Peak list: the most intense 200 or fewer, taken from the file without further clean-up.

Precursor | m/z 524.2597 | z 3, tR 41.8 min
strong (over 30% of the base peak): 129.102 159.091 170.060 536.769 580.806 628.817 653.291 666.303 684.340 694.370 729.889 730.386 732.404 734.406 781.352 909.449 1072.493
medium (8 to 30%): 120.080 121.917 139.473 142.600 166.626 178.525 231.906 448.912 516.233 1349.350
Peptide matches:
- WQAIYKQFDTDR	probable, 90%
Modifications: none
Theoretical neutral mass: 1569.7576 Da
Precursor mass error: -0.2 ppm
Cleavages seen: 5 of 11
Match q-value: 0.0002
Protein match: Calpain small subunit 1 (CAPNS1, P04632)
Protein positions: 174-185
Protein's organism: Homo sapiens
Measured neutral mass: 1569.757 Da
Peak annotations: 120.080 -> Imm-F, 159.091 -> Imm-W, 628.817 -> y10(2+), 653.291 -> y5, 684.340 -> y11-17(2+), 781.352 -> y6, 909.449 -> y7, 1072.493 -> y8

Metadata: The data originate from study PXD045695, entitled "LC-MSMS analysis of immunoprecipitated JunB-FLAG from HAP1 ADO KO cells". Species of origin: Homo sapiens. Conditions of this sample: strain: HAP1; material: cells; genotype: ADO knockout, transfected with JUNB-FLAG plasmid; health: chronic myelogenous leukemia derived cell line; treatment: non-targeting control siRNA; dose: 25 nM siRNA; medium: IMDM; extract: JUNB-FLAG immunoprecipitation (Flag-Trap), Arg-C digest. Spectra were acquired by HCD fragmentation; the instrument was Orbitrap Eclipse.